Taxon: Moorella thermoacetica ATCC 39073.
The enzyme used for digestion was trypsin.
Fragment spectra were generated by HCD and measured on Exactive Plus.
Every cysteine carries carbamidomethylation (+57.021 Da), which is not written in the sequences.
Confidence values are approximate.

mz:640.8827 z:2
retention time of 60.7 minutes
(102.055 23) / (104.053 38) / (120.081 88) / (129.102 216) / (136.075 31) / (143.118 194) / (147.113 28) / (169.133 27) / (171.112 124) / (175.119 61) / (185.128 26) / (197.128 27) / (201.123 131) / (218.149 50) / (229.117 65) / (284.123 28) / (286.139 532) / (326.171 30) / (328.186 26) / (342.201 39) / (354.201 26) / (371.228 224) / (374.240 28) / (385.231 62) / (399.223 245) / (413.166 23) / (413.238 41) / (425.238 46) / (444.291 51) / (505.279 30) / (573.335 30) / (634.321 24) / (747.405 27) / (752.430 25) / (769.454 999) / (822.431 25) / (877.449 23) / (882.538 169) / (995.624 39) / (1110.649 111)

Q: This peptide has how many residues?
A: 12 amino acid residues.

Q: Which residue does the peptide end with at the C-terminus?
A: Arginine, i.e. R.

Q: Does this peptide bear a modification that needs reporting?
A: No.

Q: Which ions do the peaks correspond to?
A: imm E at 102.055; a2 at 143.118; PV-CO internal at 169.133; b2 at 171.112; y1 at 175.119; PV internal at 197.128; DI-CO internal at 201.123; DI internal at 229.117; b3 at 286.139; PVE internal at 326.171; VDI internal at 328.186; DII internal at 342.201; a4 at 371.228; y7(2+) at 385.231; b4 at 399.223; PVEV internal at 425.238; y4 at 444.291; y5 at 573.335; y7-NH3 at 752.430; y7 at 769.454; y8 at 882.538; y9 at 995.624; y10 at 1110.649

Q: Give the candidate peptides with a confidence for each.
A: AVDIIPVEVVAR
How sure: confident, 99%
Further peaks fit a co-eluting peptide: LKPGEEQFLELEMGVAK, 3+, precursor 640.01. Ions: y1 at 147.113; y2 at 218.149; y4 at 374.240; y5 at 505.279; y6 at 634.321; y7 at 747.405